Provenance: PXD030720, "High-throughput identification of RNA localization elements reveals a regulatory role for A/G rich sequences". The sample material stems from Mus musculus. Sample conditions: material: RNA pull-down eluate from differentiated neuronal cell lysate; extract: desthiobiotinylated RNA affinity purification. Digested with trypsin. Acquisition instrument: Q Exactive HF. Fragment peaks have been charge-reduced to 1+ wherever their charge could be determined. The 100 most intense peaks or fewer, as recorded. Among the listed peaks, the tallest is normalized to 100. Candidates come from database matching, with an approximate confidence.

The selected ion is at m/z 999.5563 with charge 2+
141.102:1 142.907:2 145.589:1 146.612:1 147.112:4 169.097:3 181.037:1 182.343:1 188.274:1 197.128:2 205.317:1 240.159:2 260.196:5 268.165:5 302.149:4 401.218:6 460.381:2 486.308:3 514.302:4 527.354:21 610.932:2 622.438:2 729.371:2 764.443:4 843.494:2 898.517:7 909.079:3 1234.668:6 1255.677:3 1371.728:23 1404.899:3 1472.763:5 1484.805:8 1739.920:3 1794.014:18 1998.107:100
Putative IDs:
#1 GFPVLLHYQTVSEPAVIK (high)
Modified residues: none
Formula: C95H148N22O25
Mass error: -0.3 ppm
Protein match: HBS1-like protein (Hbs1l, Q69ZS7)
Taxon: Mus musculus
Measured neutral mass: 1997.098 Da
Annotation: parent 1998.107, y12 1371.728, y5 527.354, y16 1794.014, y13 1484.805, y11 1234.668, b4 401.218, y2 260.196, int. PAV 268.165, y1 147.112, b3 302.149, b7 764.443, b5 514.302, b11 1255.677, int. PA 169.097, a5 486.308, int. PV 197.128, int. PA-CO 141.102